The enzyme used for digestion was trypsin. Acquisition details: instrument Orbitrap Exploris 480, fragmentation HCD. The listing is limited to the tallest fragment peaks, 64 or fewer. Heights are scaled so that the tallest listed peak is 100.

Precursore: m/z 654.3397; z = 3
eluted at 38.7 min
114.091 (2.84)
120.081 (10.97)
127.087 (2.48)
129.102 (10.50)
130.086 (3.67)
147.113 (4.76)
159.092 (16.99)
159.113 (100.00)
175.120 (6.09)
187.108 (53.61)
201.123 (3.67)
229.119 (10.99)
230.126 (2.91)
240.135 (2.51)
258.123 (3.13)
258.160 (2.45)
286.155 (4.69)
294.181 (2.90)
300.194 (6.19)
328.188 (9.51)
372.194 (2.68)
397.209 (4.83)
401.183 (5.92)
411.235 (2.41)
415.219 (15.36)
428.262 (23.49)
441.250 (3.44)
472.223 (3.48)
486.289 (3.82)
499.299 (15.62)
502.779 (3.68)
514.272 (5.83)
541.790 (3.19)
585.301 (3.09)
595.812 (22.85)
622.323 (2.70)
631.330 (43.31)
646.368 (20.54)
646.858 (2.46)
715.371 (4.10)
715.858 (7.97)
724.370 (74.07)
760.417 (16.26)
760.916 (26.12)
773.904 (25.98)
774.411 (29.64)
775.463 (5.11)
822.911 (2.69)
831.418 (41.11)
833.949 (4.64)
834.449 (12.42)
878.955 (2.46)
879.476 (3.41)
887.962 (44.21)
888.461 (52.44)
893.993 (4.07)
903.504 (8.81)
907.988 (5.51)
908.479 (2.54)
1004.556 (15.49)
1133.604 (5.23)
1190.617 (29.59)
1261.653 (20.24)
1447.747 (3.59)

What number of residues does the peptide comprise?
Residue count: 18.

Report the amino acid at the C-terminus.
Arginine (R).

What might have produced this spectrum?
1. SVLDVWAGETEKFAPGVR	0.90

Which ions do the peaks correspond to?
159.113 = a2; 724.370 = y13++; 187.108 = b2; 888.461 = y16++ 13C; 887.962 = y16++; 631.330 = y12++; 831.418 = y15++; 774.411 = y14++ 13C; 1190.617 = y11; 773.904 = y14++; 428.262 = y4; 595.812 = y11++; 646.368 = y6; 1261.653 = y12; 159.092 = imm. W; 499.299 = y5; 1004.556 = y9; 415.219 = b4; 229.119 = int LD; 120.081 = imm. F; 328.188 = int VLD; 903.504 = y8; 715.858 = y13-NH3++; 300.194 = b3; 175.120 = y1; 401.183 = int DVW; 1133.604 = y10; 397.209 = b4-H2O; 286.155 = int VW; 715.371 = y13-H2O++; 502.779 = y9++; 201.123 = int LD-CO; 258.123 = int WA; 622.323 = y12-H2O++; 822.911 = y15-NH3++; 878.955 = y16-H2O++; 258.160 = int VW-CO; 411.235 = y4-NH3

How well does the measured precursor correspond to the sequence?
The error is -4.2 ppm, given a calculated m/z of 654.3424.

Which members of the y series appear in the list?
y1, y4, y5, y6, y8, y9, y10, y11, y12, y13, y14, y15 and y16.

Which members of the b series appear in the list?
b2, b3 and b4.

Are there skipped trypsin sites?
1 (after K12).